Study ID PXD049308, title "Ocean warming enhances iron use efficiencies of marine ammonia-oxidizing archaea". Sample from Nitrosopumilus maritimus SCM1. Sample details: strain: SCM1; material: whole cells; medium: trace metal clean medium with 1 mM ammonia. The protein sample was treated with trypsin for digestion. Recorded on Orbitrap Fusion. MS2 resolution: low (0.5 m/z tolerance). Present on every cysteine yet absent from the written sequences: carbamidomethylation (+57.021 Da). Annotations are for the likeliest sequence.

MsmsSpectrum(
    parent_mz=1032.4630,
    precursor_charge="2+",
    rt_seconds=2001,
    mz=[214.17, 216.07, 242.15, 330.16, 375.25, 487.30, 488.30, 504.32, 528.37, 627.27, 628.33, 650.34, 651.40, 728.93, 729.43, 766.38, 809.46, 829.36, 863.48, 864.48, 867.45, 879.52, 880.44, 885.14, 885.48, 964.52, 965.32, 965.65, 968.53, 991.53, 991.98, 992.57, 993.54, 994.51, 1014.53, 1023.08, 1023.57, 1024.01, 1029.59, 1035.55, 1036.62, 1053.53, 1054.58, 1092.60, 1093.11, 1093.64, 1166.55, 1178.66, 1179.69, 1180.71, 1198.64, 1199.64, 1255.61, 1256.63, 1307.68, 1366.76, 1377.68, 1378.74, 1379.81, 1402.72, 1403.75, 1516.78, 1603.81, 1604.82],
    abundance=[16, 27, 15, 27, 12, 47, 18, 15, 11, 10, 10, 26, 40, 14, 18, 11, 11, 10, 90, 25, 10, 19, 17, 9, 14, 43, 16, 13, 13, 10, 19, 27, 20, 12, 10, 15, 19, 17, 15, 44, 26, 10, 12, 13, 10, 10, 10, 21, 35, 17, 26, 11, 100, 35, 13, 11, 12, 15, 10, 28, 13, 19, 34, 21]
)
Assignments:
mz,ion
216.07,b2
330.16,b3
375.25,y3
487.30,y4-NH3
488.30,y4-NH3 13C
504.32,y4
628.33,y11++
651.40,y5
766.38,y6
809.46,b7
863.48,y7
864.48,y7 13C
964.52,y8
965.32,y8 13C
1023.57,precursor-H2O++
1029.59,b9
1035.55,y9
1036.62,y9 13C
1198.64,y10
1199.64,y10 13C
1255.61,y11
1256.63,y11 13C
1402.72,y12
1403.75,y12 13C
1516.78,y13
1603.81,y14
1604.82,y14 13C
Rank 1: SQNMSNFGYATPDFEISR
Reliability: 0.99
Next best: none
Chemical formula: C89H130N24O31S | Backbone bonds with an ion: 14 of 17 | From protein: Probable cobyric acid synthase (cobQ, A9A602) | Protein's organism: Nitrosopumilus maritimus | Observed mass: 2062.911 Da | Order taken from the database: S1-Q2, I16-R18